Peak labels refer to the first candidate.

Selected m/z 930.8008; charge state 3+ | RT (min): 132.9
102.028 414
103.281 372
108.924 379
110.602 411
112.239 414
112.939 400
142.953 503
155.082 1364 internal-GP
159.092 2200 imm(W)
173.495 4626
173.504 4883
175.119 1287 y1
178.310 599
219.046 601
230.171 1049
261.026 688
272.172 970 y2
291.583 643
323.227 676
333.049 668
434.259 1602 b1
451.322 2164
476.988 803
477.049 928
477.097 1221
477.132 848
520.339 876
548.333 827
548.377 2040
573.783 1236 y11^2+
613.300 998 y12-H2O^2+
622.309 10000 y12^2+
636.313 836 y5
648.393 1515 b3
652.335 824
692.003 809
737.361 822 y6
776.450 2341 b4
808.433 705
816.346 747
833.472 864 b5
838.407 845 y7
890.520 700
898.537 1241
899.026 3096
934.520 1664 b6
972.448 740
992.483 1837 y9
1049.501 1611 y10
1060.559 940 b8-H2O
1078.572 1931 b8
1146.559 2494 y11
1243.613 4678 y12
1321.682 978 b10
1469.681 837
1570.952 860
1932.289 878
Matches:
1) (+304.21)-ETIQGTGSWGPEPPGPGTTYSNPR: good
Mods: a TMTpro tag on the N-terminus
Protein: Sentrin-specific protease 3 (Senp3, Q9EP97)
Taxon: Mus musculus
Measured neutral mass: 2789.381 Da
Order not shown by the fragments: T2-I3, G7-S8, W9-G10, P11-E12, P16-G17, Y20-N22

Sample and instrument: Derived from Mus musculus. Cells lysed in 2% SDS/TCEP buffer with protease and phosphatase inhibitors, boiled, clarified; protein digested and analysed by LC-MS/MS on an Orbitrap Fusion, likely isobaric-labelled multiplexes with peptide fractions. Digested with trypsin. Instrument used: Orbitrap Fusion. Fragmentation used: HCD.